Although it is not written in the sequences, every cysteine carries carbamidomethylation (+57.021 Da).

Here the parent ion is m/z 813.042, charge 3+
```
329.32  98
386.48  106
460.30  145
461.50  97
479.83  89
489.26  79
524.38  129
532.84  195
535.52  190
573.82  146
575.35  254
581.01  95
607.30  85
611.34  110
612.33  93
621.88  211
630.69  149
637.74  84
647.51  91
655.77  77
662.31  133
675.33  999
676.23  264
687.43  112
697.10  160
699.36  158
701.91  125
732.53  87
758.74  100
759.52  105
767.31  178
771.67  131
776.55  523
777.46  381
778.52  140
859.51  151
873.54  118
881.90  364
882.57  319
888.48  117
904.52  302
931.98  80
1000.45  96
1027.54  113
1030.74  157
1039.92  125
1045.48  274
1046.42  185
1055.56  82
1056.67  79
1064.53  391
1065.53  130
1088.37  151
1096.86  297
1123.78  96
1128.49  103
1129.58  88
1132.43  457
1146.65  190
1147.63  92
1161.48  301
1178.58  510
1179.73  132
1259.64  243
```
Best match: RGM[+15.9949]GAWPSWTLNCQNSDTLAR (prob. 99%)
Mods: oxidation on M3 | Chemical formula: C102H157N33O33S2 | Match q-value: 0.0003 | Protein match: Lysozyme like 4 (LYZL4, A0A8D1GZ77) | Measured neutral mass: 2436.104 Da | Stretches of unproven order: R1-A5, P7-S8
Ions assigned: 675.33 [b6], 776.55 [y7], 1178.58 [y10], 1132.43 [b20++], 1064.53 [y9], 881.90 [y15++], 904.52 [y8], 1096.86 [b19++], 1045.48 [b9], 676.23 [b6 M+1], 575.35 [y5], 1259.64 [b11], 532.84 [y9++], 1146.65 [b10], 1046.42 [b9 M+1], 767.31 [b13++], 697.10 [y12++], 859.51 [b8], 630.69 [b11++], 573.82 [b10++], 460.30 [y4], 662.31 [y6], 1179.73 [y10 M+1], 1065.53 [y9 M+1], 1039.92 [b18++], 888.48 [b15++], 1027.54 [b9-H2O], 687.43 [b12++], 1147.63 [b10 M+1], 931.98 [b16++], 489.26 [b5]

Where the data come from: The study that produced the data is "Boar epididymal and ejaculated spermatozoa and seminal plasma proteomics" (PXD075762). Source species: Sus scrofa domesticus. The study characterises the proteomes of boar epididymal spermatozoa, ejaculated spermatozoa and seminal plasma to identify seminal plasma proteins bound to ejaculated sperm. Pooled samples from several boars were separated by SDS-PAGE into 20 gel bands each, and each band was analysed by nanoLC-MS/MS, in technical triplicate for the sperm samples. Sample conditions: strain: Pietrain; material: epididymal spermatozoa; health: mature fertile; fraction: gel band 18; extract: SDS extraction, SDS-PAGE in-gel tryptic digest. The peptides come from proteins digested with trypsin. These are CID spectra acquired on LTQ Orbitrap Velos. Fragments were measured at unit resolution, so match them within 0.5 m/z.